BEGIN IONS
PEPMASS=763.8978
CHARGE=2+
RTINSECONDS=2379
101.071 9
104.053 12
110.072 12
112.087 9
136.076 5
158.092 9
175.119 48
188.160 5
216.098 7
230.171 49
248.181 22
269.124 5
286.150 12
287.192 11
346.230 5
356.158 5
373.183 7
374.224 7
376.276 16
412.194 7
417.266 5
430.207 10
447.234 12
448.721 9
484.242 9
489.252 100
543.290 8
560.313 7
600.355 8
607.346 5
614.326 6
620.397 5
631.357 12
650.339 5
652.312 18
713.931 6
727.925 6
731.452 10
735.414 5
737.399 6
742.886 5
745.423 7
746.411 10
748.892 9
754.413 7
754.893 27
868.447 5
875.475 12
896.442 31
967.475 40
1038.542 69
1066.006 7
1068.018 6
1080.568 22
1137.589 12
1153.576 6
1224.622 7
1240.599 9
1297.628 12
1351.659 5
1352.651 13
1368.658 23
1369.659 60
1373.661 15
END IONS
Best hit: [TMT6plex]-GSDYLMALGSQR, 99%
Modified residues: a TMT 6/10/11-plex tag on the N-terminus | Elemental formula: C62[13C]4H108N17[15N]O21S | Mass error: +3.2 ppm | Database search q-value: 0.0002 | Observed mass: 1525.781 Da
Fragment matches: 175.119 is y1; 447.234 is y4; 560.313 is y5; 631.357 is y6; 875.475 is y8; 1038.542 is y9; 1153.576 is y10; 1240.599 is y11; 287.192 is b1; 374.224 is b2; 489.252 is b3; 652.312 is b4; 896.442 is b6; 967.475 is b7; 1080.568 is b8; 1137.589 is b9; 1224.622 is b10; 1352.651 is b11; 158.092 is y1-NH3; 286.150 is y2-NH3; 373.183 is y3-NH3; 430.207 is y4-NH3; 543.290 is y5-NH3; 614.326 is y6-NH3; 346.230 is a2; 868.447 is a6; 754.893 is prec-H2O²⁺; 216.098 is internal-SQ; 101.071 is Q immonium; 104.053 is M immonium; 112.087 is R-NH3 immonium; 136.076 is Y immonium; 230.171 is cleaved tag

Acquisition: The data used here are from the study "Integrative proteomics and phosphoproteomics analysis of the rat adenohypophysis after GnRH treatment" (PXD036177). Sample organism: Rattus norvegicus. Experimental condition: material: adenohypophysis; multiplexed conditions: negative control and GnRH (gonadorelin) treated. The proteins had been digested by trypsin. Note that the data were acquired on Q Exactive HF with HCD fragmentation.